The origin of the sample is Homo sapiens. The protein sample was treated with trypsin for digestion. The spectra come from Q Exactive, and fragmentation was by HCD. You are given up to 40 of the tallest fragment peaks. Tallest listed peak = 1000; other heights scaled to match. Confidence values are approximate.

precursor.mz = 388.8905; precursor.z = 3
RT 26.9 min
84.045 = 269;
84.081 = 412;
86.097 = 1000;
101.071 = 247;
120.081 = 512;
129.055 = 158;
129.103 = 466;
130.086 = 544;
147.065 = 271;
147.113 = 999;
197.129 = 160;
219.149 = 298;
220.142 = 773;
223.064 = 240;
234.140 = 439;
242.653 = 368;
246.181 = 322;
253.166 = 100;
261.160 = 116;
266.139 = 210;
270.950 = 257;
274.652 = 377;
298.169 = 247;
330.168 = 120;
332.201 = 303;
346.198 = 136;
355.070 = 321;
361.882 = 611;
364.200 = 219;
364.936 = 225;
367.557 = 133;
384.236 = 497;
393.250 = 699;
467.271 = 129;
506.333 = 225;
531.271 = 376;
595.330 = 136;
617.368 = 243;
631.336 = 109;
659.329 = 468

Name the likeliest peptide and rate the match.
LRGGM[Oxidation]QIFVK
Chance of being right: 0.99

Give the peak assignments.
imm. Q-NH3 at 84.045; imm. K-NH3 at 84.081; imm. L/I at 86.097; imm. Q at 101.071; imm. F at 120.081; y1-H2O at 129.103; y1-NH3 at 130.086; y1 at 147.113; y3^2 at 197.129; y2 at 246.181; b2-NH3 at 253.166; IF internal at 261.160; b5^2 at 266.139; b6^2 at 330.168; p-CH4SO^3 at 367.557; b4 at 384.236; y3 at 393.250; b5-CH4SO at 467.271; y4 at 506.333; b5 at 531.271; b6-CH4SO at 595.330; y5-NH3 at 617.368; a6 at 631.336; b6 at 659.329

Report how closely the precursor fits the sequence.
From the calculated m/z, 388.8901, an error of +1.0 ppm follows.

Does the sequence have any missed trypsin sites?
Count: 1. Location: after R2.

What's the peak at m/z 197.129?
Peak m/z 197.129 -> y3^2: the last 3 residues (FVK), charge 2+.

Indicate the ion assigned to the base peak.
The identity of the m/z 86.097 peak is imm. L/I: the immonium ion of leucine or isoleucine.